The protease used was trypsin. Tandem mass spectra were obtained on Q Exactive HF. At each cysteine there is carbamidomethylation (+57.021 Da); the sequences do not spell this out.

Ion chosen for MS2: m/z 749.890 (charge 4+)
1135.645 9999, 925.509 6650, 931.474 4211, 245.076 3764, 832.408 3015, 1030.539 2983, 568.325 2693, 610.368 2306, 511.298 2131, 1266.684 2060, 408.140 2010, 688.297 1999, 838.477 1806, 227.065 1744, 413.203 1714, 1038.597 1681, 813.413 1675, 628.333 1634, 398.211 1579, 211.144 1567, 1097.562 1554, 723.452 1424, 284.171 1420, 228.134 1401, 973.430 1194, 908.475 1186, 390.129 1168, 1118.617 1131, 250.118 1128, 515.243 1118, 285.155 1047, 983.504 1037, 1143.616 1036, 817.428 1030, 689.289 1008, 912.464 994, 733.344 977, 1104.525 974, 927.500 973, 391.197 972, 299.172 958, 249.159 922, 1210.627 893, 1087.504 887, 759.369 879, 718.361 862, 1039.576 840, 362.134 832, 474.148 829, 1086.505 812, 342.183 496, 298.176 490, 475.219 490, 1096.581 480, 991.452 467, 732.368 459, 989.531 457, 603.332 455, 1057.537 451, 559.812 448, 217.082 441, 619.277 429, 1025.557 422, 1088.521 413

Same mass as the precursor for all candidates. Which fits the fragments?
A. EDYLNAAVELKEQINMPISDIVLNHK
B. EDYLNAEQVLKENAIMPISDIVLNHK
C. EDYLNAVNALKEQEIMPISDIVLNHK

Answer: C (EDYLNAVNALKEQEIMPISDIVLNHK). b and y ions with a match: 13 for A, 13 for B and 15 for C.

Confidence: firm, 99%
Annotation:
211.144  internal PI
217.082  a2
227.065  b2-H2O
228.134  internal LN
245.076  b2
284.171  y2
285.155  internal NAV
298.176  internal PIS
299.172  internal LNA
342.183  internal IMP
390.129  b3-H2O
391.197  internal YLN
398.211  y3
408.140  b3
413.203  internal PISD
511.298  y4
515.243  internal KEQE
559.812  y10-NH3^2
568.325  y10^2
610.368  y5
688.297  b6-H2O
723.452  y6
838.477  y7
908.475  y8-NH3
925.509  y8
973.430  b9-NH3
1038.597  y9
1039.576  y18^2
1086.505  b10-NH3
1087.504  b10-NH3+i
1096.581  y19^2
1118.617  y10-NH3
1135.645  y10
1266.684  y11